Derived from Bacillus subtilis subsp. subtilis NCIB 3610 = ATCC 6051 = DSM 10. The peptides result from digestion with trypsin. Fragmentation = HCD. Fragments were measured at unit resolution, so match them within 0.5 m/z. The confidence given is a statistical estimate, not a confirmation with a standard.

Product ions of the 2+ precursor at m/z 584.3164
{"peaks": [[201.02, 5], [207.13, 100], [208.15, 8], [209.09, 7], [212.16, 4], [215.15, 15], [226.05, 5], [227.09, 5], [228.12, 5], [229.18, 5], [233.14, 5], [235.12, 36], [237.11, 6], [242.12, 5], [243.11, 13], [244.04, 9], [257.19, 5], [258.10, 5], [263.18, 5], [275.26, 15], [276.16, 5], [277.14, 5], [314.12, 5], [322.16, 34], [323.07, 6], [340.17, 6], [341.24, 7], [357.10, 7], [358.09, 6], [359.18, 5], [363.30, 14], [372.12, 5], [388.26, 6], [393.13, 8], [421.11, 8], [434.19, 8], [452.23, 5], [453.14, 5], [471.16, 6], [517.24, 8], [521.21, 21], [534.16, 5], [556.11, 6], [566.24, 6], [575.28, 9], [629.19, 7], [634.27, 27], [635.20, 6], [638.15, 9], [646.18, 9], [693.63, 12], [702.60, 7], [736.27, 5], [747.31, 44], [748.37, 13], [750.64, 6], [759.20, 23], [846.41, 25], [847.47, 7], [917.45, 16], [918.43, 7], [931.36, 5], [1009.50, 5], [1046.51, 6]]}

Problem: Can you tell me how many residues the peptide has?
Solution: Length: 11 residues.

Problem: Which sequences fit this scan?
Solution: TGYVLLSASEK
Conf.: 0.99

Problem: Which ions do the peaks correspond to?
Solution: 322.16 -> b3+, 363.30 -> y3+, 393.13 -> a4+, 421.11 -> b4+, 434.19 -> y4+, 521.21 -> y5+, 534.16 -> b5+, 575.28 -> p-H2O++, 634.27 -> y6+, 635.20 -> y6+ 13C, 747.31 -> y7+, 748.37 -> y7+ 13C, 846.41 -> y8+, 847.47 -> y8+ 13C, 1009.50 -> y9+

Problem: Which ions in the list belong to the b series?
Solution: b3, b4 and b5.

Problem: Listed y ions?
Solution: y3, y4, y5, y6, y7, y8 and y9.